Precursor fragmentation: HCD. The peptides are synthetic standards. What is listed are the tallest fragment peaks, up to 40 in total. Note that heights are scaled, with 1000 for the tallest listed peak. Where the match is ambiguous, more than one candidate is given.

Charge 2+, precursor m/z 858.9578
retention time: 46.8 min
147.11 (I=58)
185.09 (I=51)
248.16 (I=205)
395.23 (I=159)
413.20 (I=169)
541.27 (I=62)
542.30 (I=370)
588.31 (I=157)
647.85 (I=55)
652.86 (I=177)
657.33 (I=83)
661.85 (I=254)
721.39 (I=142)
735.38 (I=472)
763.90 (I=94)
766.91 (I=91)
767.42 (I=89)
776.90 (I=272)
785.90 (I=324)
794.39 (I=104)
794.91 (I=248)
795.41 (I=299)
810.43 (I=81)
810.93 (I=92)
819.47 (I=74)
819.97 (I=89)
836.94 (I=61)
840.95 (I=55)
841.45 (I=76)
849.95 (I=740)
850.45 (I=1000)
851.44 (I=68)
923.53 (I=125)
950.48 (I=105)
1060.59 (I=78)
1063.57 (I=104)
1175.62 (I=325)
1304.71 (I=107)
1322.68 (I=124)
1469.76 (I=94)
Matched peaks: 147.11: y1, 248.16: y2, 395.23: y3, 542.30: y4, 657.33: y5, 794.39: y6, 950.48: y7, 1063.57: y8, 1304.71: y10, 652.86: y10^2, 766.91: y12^2, 810.43: y13^2, 185.09: b2, 413.20: b4, 541.27: b5, 767.42: b7, 923.53: b8, 1060.59: b9, 1175.62: b10, 588.31: b10^2, 1322.68: b11, 661.85: b11^2, 1469.76: b12, 735.38: b12^2, 785.90: b13^2, 776.90: b13-H2O^2, 849.95: precursor-H2O^2, 850.45: precursor-NH3^2, 810.93: y13^2 13C
Top candidate: PSIDQILRHDFFTK, probability 0.99
PTMs: none
Formula: C79H121N21O22
Measured neutral mass: 1715.901 Da
Stretches of unproven order: I3-D4